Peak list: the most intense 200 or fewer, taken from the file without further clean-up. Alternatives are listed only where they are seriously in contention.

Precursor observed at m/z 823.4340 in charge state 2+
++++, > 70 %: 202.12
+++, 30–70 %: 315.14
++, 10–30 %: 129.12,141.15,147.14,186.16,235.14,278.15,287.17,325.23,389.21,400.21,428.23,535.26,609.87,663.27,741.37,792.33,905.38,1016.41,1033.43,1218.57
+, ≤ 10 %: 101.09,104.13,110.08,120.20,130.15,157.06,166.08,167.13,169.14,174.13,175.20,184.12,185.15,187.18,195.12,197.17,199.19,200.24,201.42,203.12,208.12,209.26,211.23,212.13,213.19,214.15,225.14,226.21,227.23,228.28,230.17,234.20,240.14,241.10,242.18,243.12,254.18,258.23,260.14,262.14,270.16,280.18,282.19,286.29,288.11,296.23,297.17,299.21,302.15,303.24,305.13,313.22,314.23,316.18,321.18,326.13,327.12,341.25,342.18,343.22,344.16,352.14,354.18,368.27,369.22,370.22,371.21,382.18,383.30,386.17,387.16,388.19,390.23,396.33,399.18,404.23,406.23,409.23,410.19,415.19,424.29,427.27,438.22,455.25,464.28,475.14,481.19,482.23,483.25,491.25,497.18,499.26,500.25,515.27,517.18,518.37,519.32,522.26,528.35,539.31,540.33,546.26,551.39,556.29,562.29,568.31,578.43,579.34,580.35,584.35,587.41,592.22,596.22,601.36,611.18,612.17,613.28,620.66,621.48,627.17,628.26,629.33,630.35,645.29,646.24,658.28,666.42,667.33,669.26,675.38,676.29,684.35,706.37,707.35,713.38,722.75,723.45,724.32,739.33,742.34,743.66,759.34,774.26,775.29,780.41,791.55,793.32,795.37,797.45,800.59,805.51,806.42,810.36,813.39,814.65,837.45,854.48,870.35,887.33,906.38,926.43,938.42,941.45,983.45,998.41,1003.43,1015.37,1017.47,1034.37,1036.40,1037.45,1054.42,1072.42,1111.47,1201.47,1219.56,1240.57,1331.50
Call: SNIIK[Carbamidomethyl]QLEQEQMK
P(correct): 90%
Modifications: carbamidomethylation on K5
Chemical formula: C69H120N20O24S
Precursor mass error: +1.8 ppm
Share of listed intensity explained: 46%
Bond coverage: 11 of 12
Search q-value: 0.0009
Neutral mass: 1644.853 Da
Fragment annotation: imm M = 104.13 | y1-H2O = 129.12 | y1 = 147.14 | b2-H2O = 184.12 | b2 = 202.12 | y2-H2O = 260.14 | y2 = 278.15 | a3 = 287.17 | b3-H2O = 297.17 | b3 = 315.14 | y3-H2O = 388.19 | y3-NH3 = 389.21 | y3-NH3 isotope = 390.23 | a4 = 400.21 | y3 = 406.23 | b4 = 428.23 | y4 = 535.26 | y9 2+ = 609.87 | y5-H2O = 645.29 | y5 = 663.27 | y10 2+ = 666.42 | b6 = 741.37 | b6 isotope = 742.34 | y6 = 792.33 | y6 isotope = 793.32 | parent-H2O 2+ = 814.65 | b7-NH3 = 837.45 | b7 = 854.48 | y7-H2O = 887.33 | y7 = 905.38 | y7 isotope = 906.38 | b8 = 983.45 | y8-NH3 = 1016.41 | y8-NH3 isotope = 1017.47 | y8 = 1033.43 | y8 isotope = 1034.37 | y9 = 1218.57 | y9 isotope = 1219.56 | b10 = 1240.57

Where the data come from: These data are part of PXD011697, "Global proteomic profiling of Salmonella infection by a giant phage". This one is from Salmonella phage SPN3US. Sample details: material: cells; medium: M9CA medium with glucose. Protease for the digest: trypsin. Instrument used: Orbitrap Fusion Lumos. Fragment masses are of low resolution, good to about 0.5 m/z.